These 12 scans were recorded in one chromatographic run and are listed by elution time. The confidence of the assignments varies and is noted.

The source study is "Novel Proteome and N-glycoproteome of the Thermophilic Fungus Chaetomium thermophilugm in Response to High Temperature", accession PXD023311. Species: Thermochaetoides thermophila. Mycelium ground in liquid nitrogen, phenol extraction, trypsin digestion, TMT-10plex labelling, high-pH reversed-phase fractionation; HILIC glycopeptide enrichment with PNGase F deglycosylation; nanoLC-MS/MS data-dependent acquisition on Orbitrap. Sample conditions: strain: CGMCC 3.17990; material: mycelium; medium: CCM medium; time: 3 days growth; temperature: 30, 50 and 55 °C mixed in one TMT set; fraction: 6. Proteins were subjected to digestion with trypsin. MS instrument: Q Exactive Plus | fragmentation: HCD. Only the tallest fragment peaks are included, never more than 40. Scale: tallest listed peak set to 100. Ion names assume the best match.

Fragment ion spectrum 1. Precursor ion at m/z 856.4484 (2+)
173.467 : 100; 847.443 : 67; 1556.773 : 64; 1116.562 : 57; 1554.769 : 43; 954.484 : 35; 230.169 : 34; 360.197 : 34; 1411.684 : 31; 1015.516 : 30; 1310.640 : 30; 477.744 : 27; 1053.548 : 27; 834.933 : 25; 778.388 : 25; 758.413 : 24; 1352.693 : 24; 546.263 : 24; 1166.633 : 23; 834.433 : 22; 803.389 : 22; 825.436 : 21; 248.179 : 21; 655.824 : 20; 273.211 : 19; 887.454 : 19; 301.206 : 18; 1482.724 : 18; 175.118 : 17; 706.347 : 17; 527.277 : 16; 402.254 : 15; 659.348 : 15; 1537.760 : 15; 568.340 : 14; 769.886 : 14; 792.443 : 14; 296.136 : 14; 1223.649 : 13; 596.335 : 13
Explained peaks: 175.118: y1, 360.197: y3, 546.263: y5, 659.348: y6, 758.413: y7, 887.454: y8, 1015.516: y9, 1116.562: y10, 1310.640: y11, 655.824: y11(2+), 1411.684: y12, 706.347: y12(2+), 301.206: b1, 402.254: b2, 596.335: b3, 825.436: b5, 954.484: b6, 477.744: b6(2+), 1053.548: b7, 527.277: b7(2+), 1166.633: b8, 1223.649: b9, 1352.693: b10, 1537.760: b12, 273.211: a1, 568.340: a3, 847.443: p-H2O(2+), 296.136: internal-TH(+57.02), 230.169: tag ion
Putative peptide: (+229.16)-ATH(+57.02)TQEVLGEQGR
Probability correct: 0.90
Order not shown by the fragments: Q11-G12

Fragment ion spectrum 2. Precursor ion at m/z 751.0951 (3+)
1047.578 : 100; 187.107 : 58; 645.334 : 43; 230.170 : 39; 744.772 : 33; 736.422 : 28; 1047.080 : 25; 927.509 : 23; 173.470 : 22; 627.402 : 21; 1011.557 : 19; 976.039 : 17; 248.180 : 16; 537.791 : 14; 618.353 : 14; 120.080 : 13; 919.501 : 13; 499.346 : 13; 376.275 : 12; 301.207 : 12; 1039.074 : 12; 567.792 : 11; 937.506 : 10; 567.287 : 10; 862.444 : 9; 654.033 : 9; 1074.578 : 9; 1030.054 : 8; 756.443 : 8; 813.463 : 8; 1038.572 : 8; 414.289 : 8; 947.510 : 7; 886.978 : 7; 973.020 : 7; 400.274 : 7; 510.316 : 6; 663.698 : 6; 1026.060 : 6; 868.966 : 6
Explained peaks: 376.275: y1, 618.353: y6(2+), 868.966: y11(2+), 919.501: y12(2+), 976.039: y13(2+), 301.207: b1, 414.289: b2, 230.170: tag ion
Putative peptide: (+229.16)-ALTATVTESETYK(+229.16)K(+229.16) + a sodium ion in place of a proton (+21.982 Da) (site open)
Probability correct: 0.40
Also possible: other - 0.60

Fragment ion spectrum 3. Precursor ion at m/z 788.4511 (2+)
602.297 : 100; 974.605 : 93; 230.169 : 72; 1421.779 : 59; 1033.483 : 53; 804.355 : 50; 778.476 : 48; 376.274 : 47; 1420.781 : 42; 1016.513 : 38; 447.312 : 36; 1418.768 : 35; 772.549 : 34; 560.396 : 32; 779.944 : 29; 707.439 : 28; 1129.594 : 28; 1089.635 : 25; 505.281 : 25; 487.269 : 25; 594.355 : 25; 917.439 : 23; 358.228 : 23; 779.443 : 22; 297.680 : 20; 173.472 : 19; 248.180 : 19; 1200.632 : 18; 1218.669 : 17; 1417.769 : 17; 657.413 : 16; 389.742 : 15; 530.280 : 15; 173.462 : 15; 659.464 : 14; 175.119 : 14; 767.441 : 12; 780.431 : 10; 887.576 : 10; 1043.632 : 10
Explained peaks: 376.274: y1, 447.312: y2, 560.396: y3, 659.464: y4, 772.549: y5, 887.576: y6, 974.605: y7, 1089.635: y8, 1218.669: y9, 358.228: b1, 487.269: b2, 602.297: b3, 804.355: b5, 917.439: b6, 1016.513: b7, 1129.594: b8, 1200.632: b9, 779.443: p-H2O(2+), 779.944: p-NH3(2+), 230.169: tag ion
Putative peptide: (+229.16)-QEN(+0.98)SDLVLAK(+229.16)
Probability correct: 0.99
Order not shown by the fragments: none

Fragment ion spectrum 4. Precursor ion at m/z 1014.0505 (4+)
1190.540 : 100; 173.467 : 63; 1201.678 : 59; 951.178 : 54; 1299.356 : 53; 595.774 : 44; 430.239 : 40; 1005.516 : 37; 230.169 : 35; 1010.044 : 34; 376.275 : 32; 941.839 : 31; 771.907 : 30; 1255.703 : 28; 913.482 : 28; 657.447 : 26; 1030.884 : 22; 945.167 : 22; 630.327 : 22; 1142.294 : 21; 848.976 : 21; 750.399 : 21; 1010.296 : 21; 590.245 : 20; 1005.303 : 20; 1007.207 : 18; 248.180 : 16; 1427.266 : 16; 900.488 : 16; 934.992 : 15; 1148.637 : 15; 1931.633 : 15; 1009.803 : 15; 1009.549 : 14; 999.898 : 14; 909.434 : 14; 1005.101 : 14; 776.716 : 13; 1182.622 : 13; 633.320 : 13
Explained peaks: 376.275: y1, 750.399: y4, 1201.678: y9, 1255.703: y19(2+), 630.327: b4, 771.907: b10(2+), 1148.637: b15(2+), 913.482: b19(3+), 951.178: b20(3+), 1007.207: b22(3+), 1030.884: b23(3+), 1182.622: b27(3+), 1009.549: p-NH3(4+), 230.169: tag ion, 1009.803: p-NH3(4+) M+1
Putative peptide: (+229.16)-AAEEPEAEEK(+229.16)PVEAK(+229.16)PEESIPAALVENMK(+229.16) via the M+1 peak
Probability correct: 0.90
Order not shown by the fragments: A1-E4, P5-K10, P11-K15, P16-S19, P21-A22, L24-V25, E26-N27

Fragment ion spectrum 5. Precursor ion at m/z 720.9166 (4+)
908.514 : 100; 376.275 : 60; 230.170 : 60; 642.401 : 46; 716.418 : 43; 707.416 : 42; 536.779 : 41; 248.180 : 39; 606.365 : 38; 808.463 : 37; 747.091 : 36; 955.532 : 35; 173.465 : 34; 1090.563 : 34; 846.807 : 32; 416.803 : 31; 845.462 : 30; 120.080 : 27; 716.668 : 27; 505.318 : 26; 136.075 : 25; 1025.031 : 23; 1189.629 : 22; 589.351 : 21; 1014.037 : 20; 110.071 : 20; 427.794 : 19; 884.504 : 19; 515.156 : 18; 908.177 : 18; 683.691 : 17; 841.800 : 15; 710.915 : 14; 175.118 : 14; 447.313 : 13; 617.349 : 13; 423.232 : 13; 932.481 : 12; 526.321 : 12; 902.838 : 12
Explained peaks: 376.275: y1, 416.803: y3(2+), 589.351: y8(3+), 747.091: y13(3+), 846.807: y16(3+), 642.401: b4, 1025.031: b14(2+), 716.418: p-H2O(4+), 120.080: immonium F, 136.075: immonium Y, 230.170: tag ion, 716.668: p-H2O(4+) M+1
Putative peptide: (+229.16)-IALDVASSEFYK(+229.16)EDVK(+229.16)K(+229.16) + a sodium ion in place of a proton (+21.982 Da) (site open)
Probability correct: 0.30
Also possible: other - 0.70

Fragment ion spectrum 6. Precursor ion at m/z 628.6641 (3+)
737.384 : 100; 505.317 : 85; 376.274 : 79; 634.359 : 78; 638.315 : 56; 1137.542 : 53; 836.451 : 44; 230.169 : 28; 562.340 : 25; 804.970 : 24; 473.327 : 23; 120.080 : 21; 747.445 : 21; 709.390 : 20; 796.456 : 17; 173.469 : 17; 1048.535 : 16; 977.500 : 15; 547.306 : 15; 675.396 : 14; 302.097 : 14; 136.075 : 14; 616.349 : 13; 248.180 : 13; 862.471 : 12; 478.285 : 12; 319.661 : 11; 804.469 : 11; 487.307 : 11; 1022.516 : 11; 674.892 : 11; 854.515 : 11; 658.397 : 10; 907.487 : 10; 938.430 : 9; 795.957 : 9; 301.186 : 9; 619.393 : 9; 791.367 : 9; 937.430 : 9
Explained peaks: 376.274: y1, 505.317: y2, 634.359: y3, 747.445: y4, 862.471: y5, 977.500: y6, 1048.535: y7, 478.285: b2, 638.315: b3, 737.384: b4, 836.451: b5, 907.487: b6, 1022.516: b7, 1137.542: b8, 487.307: y2-H2O, 616.349: y3-H2O, 709.390: a4, 302.097: internal-ADD, 120.080: immonium F, 230.169: tag ion
Putative peptide: (+229.16)-TFC(+57.02)VVADDLQ(+0.98)EK(+229.16)
Probability correct: 0.99
Order not shown by the fragments: T1-F2

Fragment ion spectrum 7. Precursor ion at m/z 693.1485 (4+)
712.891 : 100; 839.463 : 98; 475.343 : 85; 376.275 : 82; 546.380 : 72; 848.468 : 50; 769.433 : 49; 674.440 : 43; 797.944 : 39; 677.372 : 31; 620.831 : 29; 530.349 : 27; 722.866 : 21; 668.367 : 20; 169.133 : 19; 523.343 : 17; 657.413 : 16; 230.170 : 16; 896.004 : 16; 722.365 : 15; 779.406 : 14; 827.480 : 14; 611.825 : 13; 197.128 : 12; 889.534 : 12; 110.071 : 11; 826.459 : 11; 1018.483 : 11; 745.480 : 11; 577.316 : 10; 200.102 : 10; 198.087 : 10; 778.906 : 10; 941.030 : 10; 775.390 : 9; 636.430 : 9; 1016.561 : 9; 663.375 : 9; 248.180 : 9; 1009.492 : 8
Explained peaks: 376.275: y1, 475.343: y2, 546.380: y3, 674.440: y4, 745.480: y5, 889.534: y7, 1016.561: b8, 577.316: b9(2+), 620.831: b10(2+), 677.372: b11(2+), 712.891: b12(2+), 769.433: b13(2+), 797.944: b14(2+), 848.468: b15(2+), 657.413: y4-NH3, 611.825: b10-H2O(2+), 668.367: b11-H2O(2+), 839.463: b15-H2O(2+), 896.004: b16-H2O(2+), 200.102: internal-AQ, 110.071: immonium H, 230.170: tag ion
Putative peptide: (+229.16)-MVLTLGGDHSIAIGTIAGSAQAVK(+229.16) via the M+1 peak
Probability correct: 0.99
Order not shown by the fragments: M1-D8, I16-A17, G18-S19

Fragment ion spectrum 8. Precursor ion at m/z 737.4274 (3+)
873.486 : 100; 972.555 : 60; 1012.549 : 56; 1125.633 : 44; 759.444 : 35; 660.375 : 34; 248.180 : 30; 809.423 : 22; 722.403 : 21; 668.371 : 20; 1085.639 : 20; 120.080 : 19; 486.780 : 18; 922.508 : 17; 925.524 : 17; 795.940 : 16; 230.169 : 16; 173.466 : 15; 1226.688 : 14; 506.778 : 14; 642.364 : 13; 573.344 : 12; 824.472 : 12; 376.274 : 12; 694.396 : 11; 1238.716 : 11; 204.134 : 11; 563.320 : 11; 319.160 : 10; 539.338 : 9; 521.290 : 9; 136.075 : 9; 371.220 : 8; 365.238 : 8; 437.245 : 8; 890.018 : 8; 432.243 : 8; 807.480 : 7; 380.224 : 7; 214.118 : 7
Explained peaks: 376.274: y1, 824.472: y4, 925.524: y5, 1012.549: y6, 506.778: y6(2+), 1125.633: y7, 563.320: y7(2+), 1238.716: y8, 573.344: b3, 660.375: b4, 759.444: b5, 873.486: b6, 972.555: b7, 1085.639: b8, 642.364: b4-H2O, 214.118: internal-VN, 136.075: immonium Y, 230.169: tag ion
Putative peptide: (+229.16)-TIESVNVIISTYLD(+57.02)K(+229.16)
Probability correct: 0.70
Also possible: other - 0.30

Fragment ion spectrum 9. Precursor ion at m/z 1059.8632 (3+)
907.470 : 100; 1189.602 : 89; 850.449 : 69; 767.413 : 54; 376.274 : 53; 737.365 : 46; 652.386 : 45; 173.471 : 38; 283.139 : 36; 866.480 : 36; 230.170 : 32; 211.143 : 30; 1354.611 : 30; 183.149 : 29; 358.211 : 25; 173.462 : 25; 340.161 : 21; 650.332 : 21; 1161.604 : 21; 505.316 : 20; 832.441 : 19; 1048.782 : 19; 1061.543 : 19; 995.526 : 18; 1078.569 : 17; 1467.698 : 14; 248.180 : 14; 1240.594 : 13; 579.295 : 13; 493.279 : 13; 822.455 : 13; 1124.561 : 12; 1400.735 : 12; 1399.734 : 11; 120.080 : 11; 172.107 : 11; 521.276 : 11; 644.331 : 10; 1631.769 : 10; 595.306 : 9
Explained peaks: 376.274: y1, 505.316: y2, 652.386: y3, 767.413: y4, 866.480: y5, 995.526: y6, 1124.561: y7, 1354.611: y9, 1467.698: y10, 579.295: b3, 650.332: b4, 737.365: b5, 850.449: b6, 907.470: b7, 1061.543: b9, 1189.602: b10, 1399.734: b12, 832.441: b6-H2O, 822.455: a6, 1161.604: a10, 183.149: internal-PL-CO, 211.143: internal-PL, 283.139: internal-PGQ, 340.161: internal-GPGQ, 358.211: internal-PLF, 521.276: internal-PLFY, 120.080: immonium F, 230.170: tag ion, 1400.735: b12 M+1
Putative peptide: (+229.16)-YGEASLGPGQPLFYIDDEEVDFEK(+229.16) via the M+1 peak
Probability correct: 0.99
Order not shown by the fragments: Y1-E3, P8-G9, P11-L12, F13-Y14

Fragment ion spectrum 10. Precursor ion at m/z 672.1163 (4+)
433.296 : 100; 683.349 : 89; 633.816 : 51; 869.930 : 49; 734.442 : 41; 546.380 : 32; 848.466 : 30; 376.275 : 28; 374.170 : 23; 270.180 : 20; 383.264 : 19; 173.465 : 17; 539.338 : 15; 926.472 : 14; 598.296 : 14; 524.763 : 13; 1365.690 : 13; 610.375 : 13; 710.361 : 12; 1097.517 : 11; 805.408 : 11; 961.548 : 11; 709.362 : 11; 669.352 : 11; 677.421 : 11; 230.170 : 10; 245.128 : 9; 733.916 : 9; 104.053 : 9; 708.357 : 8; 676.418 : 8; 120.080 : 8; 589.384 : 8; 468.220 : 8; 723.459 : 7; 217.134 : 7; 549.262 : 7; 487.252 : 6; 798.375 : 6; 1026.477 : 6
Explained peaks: 376.275: y1, 433.296: y2, 546.380: y3, 677.421: y4, 734.442: y5, 798.375: b5, 468.220: b6(2+), 524.763: b7(2+), 598.296: b8(2+), 633.816: b9(2+), 1365.690: b10, 683.349: b10(2+), 805.408: b12(2+), 869.930: b13(2+), 926.472: b14(2+), 217.134: internal-PF-CO, 245.128: internal-PF, 270.180: internal-LVG, 374.170: internal-PFE, 487.252: internal-PFEL, 104.053: immonium M, 120.080: immonium F, 230.170: tag ion
Putative peptide: (+229.16)-DANHMHLFAVPFELVGMLGK(+229.16) via the M+1 peak
Probability correct: 0.99
Order not shown by the fragments: D1-M5, P11-F12

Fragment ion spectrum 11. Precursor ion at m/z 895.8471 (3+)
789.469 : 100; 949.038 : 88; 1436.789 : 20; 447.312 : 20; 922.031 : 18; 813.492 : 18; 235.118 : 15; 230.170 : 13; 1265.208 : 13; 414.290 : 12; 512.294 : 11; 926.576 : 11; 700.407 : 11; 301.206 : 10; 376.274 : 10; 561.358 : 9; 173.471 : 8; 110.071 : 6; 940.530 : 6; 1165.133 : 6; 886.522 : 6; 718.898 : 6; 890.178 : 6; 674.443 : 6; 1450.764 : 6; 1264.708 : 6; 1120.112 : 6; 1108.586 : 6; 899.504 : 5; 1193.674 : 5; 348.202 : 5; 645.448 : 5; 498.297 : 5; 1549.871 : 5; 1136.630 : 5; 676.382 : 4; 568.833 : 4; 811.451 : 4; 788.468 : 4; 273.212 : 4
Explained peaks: 376.274: y1, 447.312: y2, 811.451: y5, 1436.789: y11, 718.898: y11(2+), 1549.871: y12, 949.038: y15(2+), 1136.630: y18(2+), 301.206: b1, 414.290: b2, 561.358: b3, 674.443: b4, 789.469: b5, 886.522: b6, 512.294: b7(2+), 568.833: b8(2+), 1120.112: b18(2+), 1108.586: y8-NH3, 940.530: y15-NH3(2+), 273.212: a1, 890.178: p-NH3(3+), 235.118: internal-PH, 348.202: internal-PHL, 110.071: immonium H, 230.170: tag ion
Putative peptide: (+229.16)-AIFLDPHLLPTLTNVLNDAK(+229.16) with a sodium ion in place of a proton (+21.982 Da) (unlocalised)
Probability correct: 0.90

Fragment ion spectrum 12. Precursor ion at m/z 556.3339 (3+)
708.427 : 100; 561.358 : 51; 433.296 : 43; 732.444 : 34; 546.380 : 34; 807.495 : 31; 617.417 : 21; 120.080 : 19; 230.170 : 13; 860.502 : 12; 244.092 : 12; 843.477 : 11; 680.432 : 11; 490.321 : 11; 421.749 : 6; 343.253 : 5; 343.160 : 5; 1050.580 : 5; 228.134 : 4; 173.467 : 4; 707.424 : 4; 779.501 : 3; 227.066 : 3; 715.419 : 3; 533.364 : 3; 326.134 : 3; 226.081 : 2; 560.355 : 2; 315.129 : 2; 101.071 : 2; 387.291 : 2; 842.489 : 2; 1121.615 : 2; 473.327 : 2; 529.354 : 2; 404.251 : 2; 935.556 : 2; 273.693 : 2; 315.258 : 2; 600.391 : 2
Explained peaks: nothing assigned
Putative peptide: no reliable match